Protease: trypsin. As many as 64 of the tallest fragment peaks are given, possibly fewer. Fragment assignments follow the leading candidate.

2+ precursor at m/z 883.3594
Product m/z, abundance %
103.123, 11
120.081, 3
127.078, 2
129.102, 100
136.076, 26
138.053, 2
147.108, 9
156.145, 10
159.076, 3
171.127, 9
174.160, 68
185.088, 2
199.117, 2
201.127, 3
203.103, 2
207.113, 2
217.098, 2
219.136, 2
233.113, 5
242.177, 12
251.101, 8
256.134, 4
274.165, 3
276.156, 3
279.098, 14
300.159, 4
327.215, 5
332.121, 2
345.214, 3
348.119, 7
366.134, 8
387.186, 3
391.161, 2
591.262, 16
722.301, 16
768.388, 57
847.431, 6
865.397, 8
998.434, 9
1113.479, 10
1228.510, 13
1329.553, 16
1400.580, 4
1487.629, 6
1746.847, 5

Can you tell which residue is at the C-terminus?
Lysine, K.

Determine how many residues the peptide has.
Peptide length = 15 residues.

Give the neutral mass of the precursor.
Mass (neutral) 1764.704 Da, computed as (m/z − 1.00728) × 2.

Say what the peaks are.
* 129.102 = y1-H2O
* 136.076 = imm Y
* 251.101 = a2
* 276.156 = y2
* 279.098 = b2
* 348.119 = b3-H2O
* 366.134 = b3
* 387.186 = y3-H2O
* 591.262 = y5
* 722.301 = y6
* 998.434 = y8
* 1113.479 = y9
* 1228.510 = y10
* 1329.553 = y11
* 1400.580 = y12
* 1487.629 = y13

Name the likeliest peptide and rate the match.
YDSATDDLYMGEEEK
ID confidence: high